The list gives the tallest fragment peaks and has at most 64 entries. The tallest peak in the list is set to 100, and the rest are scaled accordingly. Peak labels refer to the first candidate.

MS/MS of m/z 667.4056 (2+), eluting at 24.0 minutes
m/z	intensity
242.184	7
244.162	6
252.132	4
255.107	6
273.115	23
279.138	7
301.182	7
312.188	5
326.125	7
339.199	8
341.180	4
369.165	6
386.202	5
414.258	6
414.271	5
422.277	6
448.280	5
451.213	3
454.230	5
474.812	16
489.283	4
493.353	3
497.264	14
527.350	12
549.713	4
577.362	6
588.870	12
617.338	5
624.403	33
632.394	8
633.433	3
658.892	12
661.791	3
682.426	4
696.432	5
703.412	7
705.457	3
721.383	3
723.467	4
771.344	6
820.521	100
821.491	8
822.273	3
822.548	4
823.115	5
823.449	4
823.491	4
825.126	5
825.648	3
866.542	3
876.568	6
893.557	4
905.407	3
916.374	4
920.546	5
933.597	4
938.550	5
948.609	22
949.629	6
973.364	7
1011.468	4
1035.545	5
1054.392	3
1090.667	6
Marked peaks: {"y8": 820.521, "y6": 624.403, "b3": 273.115, "y9": 948.609, "y9^2": 474.812, "b5-NH3": 497.264, "precursor-NH3^2": 658.892, "y5": 527.350, "internal-LK": 242.184, "y3": 301.182, "internal-PVPLIG": 577.362, "b11": 1090.667, "b3-H2O": 255.107, "y2": 244.162, "y4": 414.271, "b4": 386.202, "b9": 920.546, "y7": 723.467}
Candidates, best first:
1. ASNLKPVPLIGPK (99%)
Calculated mass: 1332.8129 Da
Error: -12.2 ppm
Matched intensity: 56%
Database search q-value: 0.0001
Neutral mass: 1332.797 Da
Order not shown by the fragments: A1-N3, P12-K13

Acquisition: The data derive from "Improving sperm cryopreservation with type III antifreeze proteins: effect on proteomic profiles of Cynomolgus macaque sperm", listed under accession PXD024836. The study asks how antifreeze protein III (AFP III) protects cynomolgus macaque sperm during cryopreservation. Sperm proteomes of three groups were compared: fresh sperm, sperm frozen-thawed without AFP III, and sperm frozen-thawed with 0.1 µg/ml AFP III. Sample conditions: organism: Macaca fascicularis; material: sperm. Proteolysis: trypsin. The data come from timsTOF Pro.